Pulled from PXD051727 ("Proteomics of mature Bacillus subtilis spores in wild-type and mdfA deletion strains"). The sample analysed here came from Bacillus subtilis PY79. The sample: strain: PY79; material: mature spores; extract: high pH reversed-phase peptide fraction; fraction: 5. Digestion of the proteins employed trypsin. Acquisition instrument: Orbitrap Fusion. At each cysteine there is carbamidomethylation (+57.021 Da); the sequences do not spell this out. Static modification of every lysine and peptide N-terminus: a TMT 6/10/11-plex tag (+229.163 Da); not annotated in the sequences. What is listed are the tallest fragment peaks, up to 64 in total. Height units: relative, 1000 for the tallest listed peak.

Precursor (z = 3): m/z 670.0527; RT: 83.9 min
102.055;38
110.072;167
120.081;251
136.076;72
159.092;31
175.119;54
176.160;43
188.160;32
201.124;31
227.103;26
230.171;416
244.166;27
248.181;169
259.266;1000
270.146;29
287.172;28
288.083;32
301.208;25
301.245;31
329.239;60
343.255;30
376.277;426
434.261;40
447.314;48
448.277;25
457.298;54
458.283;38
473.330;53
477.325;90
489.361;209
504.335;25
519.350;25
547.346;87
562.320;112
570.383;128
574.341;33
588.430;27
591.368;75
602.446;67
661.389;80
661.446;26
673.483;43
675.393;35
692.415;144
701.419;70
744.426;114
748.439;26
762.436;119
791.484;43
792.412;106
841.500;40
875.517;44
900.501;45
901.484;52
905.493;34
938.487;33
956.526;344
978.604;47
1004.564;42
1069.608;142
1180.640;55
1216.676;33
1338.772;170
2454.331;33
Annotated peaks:
376.277  y1 +K
489.361  y2 +L
602.446  y3 +L
673.483  y4 +A
301.208  b1 +A
448.277  b2 +F
562.320  b3 +N
661.389  b4 +V
762.436  b5 +T
875.517  b6 +L
1004.564  b7 +E
744.426  b5-H2O
102.055  Imm-E
120.081  Imm-F
230.171  cleaved tag
Proposed peptide: AFNVTLEN[Deamidated]N[Deamidated]TALLK
Confidence: uncertain, 40%
Other possibilities: AFNVTLENN[Deamidated]TALLK picked at isotope +1 (outside chance, 30%); AFNVTLEN[Deamidated]NTALLK picked at isotope +1 (outside chance, 30%)
A deamidated peptide is hard to tell from a heavier isotope of the unmodified one.
From protein: Manganese-dependent inorganic pyrophosphatase (ppaC, P37487)
Looks chimeric with: VQLVGDDLFVTNTK [z=3] - b2 457.298, y2 477.325, b3 570.383, y3 591.368, y4 692.415, y5 791.484, b6 841.500, b7 956.526, b8 1069.608, b9 1216.676